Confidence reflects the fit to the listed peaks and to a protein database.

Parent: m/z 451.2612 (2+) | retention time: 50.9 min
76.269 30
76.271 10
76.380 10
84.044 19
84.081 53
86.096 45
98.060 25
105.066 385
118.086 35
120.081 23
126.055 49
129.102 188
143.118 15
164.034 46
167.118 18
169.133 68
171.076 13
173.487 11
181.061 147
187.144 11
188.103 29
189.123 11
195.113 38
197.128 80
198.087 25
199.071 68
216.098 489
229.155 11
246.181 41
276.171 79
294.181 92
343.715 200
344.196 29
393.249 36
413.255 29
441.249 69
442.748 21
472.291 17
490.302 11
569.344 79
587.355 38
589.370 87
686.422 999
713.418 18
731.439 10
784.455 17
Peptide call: SQPPVFKV 95%
Calculated monoisotopic mass: 900.5069 Da | Precursor error: +1.0 ppm | Intensity explained: 71% | Bond coverage: 5 of 7 | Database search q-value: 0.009 | Protein: Transcription intermediary factor 1-beta (TRIM28, Q13263) | Position in protein: 501-508 | Taxon: Homo sapiens | Measured neutral mass: 900.508 Da
Labelled peaks:
118.086: y1
246.181: y2
393.249: y3
589.370: y5
686.422: y6
343.715: y6++
216.098: b2
229.155: y2-NH3
198.087: b2-H2O
199.071: b2-NH3
188.103: a2
442.748: p-NH3++
167.118: int(PP-CO)
169.133: int(PV-CO)
195.113: int(PP)
197.128: int(PV)
276.171: int(FK)
294.181: int(PPV)
344.196: int(PVF)
441.249: int(PPVF)
472.291: int(PVFK)
569.344: int(PPVFK)
84.044: Imm-Q-NH3
84.081: Imm-K-NH3
120.081: Imm-F

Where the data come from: Species sampled: Homo sapiens. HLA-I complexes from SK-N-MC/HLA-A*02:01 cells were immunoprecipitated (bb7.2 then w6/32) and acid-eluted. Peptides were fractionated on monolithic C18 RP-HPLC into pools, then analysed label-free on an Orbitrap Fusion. Conditions of this sample: run type: fraction series; strain: SK-N-MC expressing HLA-A*02:01; material: cells; health: Ewing sarcoma; treatment: interferon gamma; dose: 100 IU/mL; time: 24 h; extract: HLA class I peptides (bb7.2 immunoprecipitation); fraction: 8. The experiment did not involve protease digestion of the sample. MS2 spectra: HCD, acquired on Orbitrap Fusion.